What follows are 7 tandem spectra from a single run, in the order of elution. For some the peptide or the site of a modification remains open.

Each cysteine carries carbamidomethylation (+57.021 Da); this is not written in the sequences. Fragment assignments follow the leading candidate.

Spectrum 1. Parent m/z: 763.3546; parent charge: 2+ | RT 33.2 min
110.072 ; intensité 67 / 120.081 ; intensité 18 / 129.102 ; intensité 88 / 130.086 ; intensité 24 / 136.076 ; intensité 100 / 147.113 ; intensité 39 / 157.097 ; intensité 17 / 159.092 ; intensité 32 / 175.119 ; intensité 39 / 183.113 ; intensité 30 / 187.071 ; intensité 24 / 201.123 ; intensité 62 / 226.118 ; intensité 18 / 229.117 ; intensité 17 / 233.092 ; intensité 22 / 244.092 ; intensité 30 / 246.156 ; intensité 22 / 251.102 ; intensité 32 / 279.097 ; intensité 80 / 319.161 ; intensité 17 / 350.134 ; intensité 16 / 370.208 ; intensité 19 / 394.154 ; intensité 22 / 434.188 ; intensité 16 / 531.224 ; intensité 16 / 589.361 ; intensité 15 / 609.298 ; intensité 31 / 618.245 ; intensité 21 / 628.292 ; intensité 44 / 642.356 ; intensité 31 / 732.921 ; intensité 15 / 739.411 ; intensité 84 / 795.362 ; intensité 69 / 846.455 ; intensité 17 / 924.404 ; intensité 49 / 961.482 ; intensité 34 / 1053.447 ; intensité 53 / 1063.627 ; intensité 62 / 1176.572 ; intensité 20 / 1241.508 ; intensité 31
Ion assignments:
- 147.11: y(1)+ +K
- 846.46: y(7)+
- 961.48: y(8)+ +D
- 1176.57: y(10)+ +SQ
- 279.10: b(2)+ +YD
- 350.13: b(3)+ +A
- 129.10: y(1)-H2O+
- 130.09: y(1)-NH3+
- 251.10: a(2)+
- 136.08: immonium Y
Proposed sequence: YDASQDEQSELLK
Certainty: 0.99
Bonds covered: 5 of 12 | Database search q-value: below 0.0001 | Protein: Coiled-coil domain containing 136 (CCDC136, A0AC11DPZ9)

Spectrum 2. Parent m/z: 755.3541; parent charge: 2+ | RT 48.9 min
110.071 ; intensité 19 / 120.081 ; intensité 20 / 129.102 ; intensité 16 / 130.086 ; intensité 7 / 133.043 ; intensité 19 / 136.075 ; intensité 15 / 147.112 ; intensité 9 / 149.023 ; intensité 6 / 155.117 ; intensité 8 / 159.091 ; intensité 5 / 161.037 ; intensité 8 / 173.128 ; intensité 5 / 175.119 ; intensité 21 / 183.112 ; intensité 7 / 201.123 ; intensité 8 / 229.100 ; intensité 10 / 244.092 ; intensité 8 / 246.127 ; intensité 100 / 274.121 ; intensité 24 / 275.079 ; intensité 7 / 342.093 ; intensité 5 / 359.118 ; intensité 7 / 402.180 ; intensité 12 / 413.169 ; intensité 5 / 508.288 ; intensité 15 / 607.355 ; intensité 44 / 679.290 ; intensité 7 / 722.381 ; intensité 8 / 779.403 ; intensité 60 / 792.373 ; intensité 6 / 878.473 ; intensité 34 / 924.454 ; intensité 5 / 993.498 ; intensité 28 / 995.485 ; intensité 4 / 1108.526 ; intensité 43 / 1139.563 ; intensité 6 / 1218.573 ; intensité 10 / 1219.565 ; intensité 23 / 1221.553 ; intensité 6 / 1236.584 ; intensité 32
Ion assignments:
- 175.12: y(1)+ +R
- 508.29: y(4)+ +SFV
- 607.36: y(5)+ +V
- 722.38: y(6)+ +D
- 779.40: y(7)+ +G
- 878.47: y(8)+ +V
- 993.50: y(9)+ +D
- 1108.53: y(10)+ +D
- 1236.58: y(11)+ +Q
- 274.12: b(2)+ +CL
- 402.18: b(3)+ +Q
- 1218.57: y(11)-H2O+
- 1219.57: y(11)-NH3+
- 133.04: a(1)+
- 246.13: a(2)+
- 244.09: internal-QD
- 359.12: internal-QDD
- 120.08: immonium F
Proposed sequence: CLQDDVGDVSFVR
Certainty: 0.99
Bonds covered: 9 of 12 | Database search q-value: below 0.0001

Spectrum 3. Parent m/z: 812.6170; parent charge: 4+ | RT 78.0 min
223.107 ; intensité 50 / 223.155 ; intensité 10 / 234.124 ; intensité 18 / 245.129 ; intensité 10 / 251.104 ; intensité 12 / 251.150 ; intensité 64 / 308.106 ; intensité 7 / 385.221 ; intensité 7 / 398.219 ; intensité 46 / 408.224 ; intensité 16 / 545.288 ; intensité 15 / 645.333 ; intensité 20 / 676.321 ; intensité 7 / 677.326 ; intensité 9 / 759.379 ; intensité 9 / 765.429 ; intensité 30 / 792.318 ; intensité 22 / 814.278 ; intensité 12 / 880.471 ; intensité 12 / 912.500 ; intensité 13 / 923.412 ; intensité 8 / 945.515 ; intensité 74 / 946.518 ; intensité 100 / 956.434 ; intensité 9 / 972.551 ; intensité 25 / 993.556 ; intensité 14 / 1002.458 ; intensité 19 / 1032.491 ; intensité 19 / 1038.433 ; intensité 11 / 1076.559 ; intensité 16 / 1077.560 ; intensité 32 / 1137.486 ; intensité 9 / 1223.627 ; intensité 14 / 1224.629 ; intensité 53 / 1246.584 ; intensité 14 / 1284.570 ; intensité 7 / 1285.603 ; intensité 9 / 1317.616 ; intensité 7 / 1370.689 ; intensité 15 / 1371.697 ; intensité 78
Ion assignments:
- 385.22: y(3)+ +HTK
- 645.33: y(5)+ +PY
- 759.38: y(6)+ +N
- 1032.49: y(8)+ +SW
- 1317.62: y(11)+ +DAV
- 251.10: b(2)+ +SY
- 223.11: a(2)+
Proposed sequence: SYSSQFLDTYDAHNMAVDAVSWNPYHTK
Certainty: 0.60
Probable second peptide in the scan: AVVHGIVM[Oxidation]GIPVPFPIPESDGCK, charge 3, m/z 812.42; its peaks: y(7)+ 792.32, b(9)+ 880.47, b(10)+ 993.56, y(9)+ 1002.46, y(11)+ 1246.58

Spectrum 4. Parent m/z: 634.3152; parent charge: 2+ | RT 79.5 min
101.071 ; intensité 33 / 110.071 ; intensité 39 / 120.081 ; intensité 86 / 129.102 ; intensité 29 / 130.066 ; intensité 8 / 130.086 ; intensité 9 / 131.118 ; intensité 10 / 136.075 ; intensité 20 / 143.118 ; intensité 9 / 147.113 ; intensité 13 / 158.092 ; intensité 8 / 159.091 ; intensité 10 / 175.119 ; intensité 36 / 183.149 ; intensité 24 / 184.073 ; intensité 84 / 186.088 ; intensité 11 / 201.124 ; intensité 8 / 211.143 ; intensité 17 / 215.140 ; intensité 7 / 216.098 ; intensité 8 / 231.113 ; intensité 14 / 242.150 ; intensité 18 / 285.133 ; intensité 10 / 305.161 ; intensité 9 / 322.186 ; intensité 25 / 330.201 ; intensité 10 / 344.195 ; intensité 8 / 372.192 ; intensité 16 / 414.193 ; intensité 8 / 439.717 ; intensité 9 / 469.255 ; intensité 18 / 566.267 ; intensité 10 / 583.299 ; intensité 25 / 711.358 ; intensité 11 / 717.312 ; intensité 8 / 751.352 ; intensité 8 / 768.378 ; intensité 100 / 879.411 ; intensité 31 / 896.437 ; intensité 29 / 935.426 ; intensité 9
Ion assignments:
- 175.12: y(1)+ +R
- 322.19: y(2)+ +F
- 469.26: y(3)+ +F
- 583.30: y(4)+ +N
- 711.36: y(5)+ +Q
- 768.38: y(6)+ +G
- 896.44: y(7)+ +Q
- 372.19: b(3)+ +[Gln->pyro-Glu]-QFL
- 158.09: y(1)-NH3+
- 305.16: y(2)-NH3+
- 566.27: y(4)-NH3+
- 751.35: y(6)-NH3+
- 879.41: y(7)-NH3+
- 231.11: a(2)+
- 344.20: a(3)+
- 186.09: internal-QG
- 242.15: internal-LQ
- 101.07: immonium Q
- 120.08: immonium F
Proposed sequence: [Gln->pyro-Glu]-QFLQGQNFFR
Certainty: 0.99
Bonds covered: 7 of 9 | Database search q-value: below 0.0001 | Protein: Mannosidase alpha class 2C member 1 (MAN2C1, A0AC11CFF1)

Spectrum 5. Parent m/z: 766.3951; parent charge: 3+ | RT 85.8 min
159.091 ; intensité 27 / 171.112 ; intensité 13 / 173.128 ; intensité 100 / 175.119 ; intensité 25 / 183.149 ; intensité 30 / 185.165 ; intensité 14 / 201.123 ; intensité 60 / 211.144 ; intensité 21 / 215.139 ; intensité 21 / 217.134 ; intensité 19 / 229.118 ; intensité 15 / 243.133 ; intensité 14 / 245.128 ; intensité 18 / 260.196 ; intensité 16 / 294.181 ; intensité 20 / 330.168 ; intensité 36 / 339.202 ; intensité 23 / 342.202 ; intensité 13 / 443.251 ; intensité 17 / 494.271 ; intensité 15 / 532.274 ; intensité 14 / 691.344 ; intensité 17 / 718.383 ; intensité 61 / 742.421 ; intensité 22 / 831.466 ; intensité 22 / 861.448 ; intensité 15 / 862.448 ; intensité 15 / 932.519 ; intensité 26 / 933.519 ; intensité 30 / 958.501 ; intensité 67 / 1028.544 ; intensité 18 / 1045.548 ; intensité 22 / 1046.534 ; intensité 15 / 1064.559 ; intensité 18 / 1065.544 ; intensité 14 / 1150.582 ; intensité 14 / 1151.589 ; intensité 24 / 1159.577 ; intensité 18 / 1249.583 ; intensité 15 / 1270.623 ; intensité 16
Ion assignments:
- 294.18: y(2)+ +FK
- 691.34: y(5)+ +SFY
- 861.45: y(7)+ +GL
- 958.50: y(8)+ +P
- 1159.58: y(10)+ +NS
- 201.12: b(2)+ +TV
- 330.17: b(3)+ +E
- 443.25: b(4)+ +L
- 1270.62: y(11)-NH3+
- 173.13: a(2)+
- 339.20: internal-PIQ
- 342.20: internal-VEL
- 862.45: y(7)+ isotope
Proposed sequence: TVELVEEPIQNSPGLSFYFK
Certainty: 0.90
Bonds covered: 8 of 19 | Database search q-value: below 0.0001 | Protein: Beta-mannosidase (JEQ12_017242, A0A836AE47)

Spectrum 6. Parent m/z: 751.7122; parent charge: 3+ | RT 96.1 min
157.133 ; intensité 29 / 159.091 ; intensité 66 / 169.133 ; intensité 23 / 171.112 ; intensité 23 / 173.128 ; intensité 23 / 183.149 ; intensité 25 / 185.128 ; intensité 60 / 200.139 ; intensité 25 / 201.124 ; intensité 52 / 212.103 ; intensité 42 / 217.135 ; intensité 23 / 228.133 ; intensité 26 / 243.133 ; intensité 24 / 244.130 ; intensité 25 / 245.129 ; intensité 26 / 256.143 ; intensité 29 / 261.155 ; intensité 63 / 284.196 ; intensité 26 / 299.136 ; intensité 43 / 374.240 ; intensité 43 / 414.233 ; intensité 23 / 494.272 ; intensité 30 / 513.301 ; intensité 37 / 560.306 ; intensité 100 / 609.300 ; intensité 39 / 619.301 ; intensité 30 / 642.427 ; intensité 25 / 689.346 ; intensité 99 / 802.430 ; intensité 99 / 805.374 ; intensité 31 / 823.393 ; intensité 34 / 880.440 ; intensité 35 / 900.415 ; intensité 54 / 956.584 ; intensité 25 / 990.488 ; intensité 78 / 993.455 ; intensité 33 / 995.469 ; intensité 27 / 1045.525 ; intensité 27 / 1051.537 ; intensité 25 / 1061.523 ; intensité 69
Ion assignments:
- 261.16: y(2)+ +NK
- 374.24: y(3)+ +L
- 560.31: y(5)+ +GE
- 689.35: y(6)+ +E
- 802.43: y(7)+ +L
- 990.49: y(9)+ +GM
- 1061.52: y(10)+ +A
- 185.13: b(2)+ +LA
- 284.20: b(3)+ +V
- 513.30: b(5)+ +TQ
- 1045.53: b(10)+
- 244.13: y(2)-NH3+
- 880.44: b(9)-H2O+
- 157.13: a(2)+
- 171.11: internal-AV
- 173.13: internal-VT-CO
- 200.14: internal-LN-CO
- 201.12: internal-VT
- 212.10: internal-PN
- 217.14: internal-ML-CO
- 228.13: internal-LN
- 243.13: internal-LE
- 245.13: internal-ML
- 299.14: internal-PNS
Proposed sequence: LAVTQPNSSFFAGMLEGELNK
Certainty: 0.99
Bonds covered: 11 of 20 | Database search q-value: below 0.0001

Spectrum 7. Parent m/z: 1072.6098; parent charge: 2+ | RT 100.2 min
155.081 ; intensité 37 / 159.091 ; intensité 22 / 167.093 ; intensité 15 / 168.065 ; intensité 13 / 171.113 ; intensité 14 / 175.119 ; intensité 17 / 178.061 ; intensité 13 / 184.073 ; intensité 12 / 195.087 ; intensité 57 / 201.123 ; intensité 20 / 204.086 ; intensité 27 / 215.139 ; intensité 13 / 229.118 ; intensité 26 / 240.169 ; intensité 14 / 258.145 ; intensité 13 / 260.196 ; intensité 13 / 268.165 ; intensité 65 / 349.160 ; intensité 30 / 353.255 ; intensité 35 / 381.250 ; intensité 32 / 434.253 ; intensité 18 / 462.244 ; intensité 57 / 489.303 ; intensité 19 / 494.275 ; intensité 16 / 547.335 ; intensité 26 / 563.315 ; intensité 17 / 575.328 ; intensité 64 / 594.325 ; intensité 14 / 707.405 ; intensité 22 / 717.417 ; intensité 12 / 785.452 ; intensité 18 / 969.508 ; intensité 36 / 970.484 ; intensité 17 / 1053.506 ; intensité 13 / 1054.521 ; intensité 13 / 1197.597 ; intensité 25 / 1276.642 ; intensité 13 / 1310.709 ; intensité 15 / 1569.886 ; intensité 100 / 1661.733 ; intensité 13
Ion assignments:
- 260.20: y(2)+ +LK
- 1569.89: y(14)+
- 785.45: y(14)++
- 195.09: b(2)+ +GH
- 349.16: b(4)+ +PG
- 462.24: b(5)+ +I
- 575.33: b(6)+ +I
- 167.09: a(2)+
- 434.25: a(5)+
- 547.34: a(6)+
- 268.17: internal-PGI
- 381.25: internal-PGII
- 594.33: internal-PPNATL
Proposed sequence: GHPGIIPPNATLIFDVELLK
Certainty: 0.90
Bonds covered: 5 of 19 | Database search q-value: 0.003

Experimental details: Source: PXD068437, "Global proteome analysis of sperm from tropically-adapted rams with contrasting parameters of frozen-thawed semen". The origin of the sample is Ovis aries. Conditions of this sample: strain: hair sheep. Protein cleavage by trypsin. Instrument: Q Exactive Plus.